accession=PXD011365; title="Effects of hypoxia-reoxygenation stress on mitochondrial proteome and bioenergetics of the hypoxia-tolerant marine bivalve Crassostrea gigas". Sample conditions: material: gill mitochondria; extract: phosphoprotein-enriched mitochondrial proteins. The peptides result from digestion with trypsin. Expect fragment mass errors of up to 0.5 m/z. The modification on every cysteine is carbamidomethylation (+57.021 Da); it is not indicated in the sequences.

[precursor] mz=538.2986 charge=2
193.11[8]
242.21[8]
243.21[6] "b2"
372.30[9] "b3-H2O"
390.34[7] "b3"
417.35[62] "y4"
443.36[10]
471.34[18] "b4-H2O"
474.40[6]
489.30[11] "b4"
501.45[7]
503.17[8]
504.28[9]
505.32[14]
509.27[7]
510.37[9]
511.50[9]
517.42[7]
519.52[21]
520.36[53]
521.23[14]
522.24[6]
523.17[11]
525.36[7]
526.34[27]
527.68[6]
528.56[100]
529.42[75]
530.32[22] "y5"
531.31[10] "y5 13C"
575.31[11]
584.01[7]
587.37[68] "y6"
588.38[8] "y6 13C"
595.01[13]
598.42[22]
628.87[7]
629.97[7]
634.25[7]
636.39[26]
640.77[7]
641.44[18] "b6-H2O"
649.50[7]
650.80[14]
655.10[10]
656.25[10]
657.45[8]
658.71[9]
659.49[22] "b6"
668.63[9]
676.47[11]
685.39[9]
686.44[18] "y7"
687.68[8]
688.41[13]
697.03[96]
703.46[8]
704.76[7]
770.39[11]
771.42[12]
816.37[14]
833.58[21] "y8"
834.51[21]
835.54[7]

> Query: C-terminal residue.
Arginine, i.e. R.

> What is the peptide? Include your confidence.
EIFVGLGQGR
Confidence: 99%
Competing matches: -

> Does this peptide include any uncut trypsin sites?
Missed sites: 0.

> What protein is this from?
N(G),N(G)-dimethylarginine dimethylaminohydrolase 1 (CGI_10013486, K1QT97), residues 133 to 142; it is shared, with other genes numbering 2.

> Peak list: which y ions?
y4, y5, y6, y7 and y8.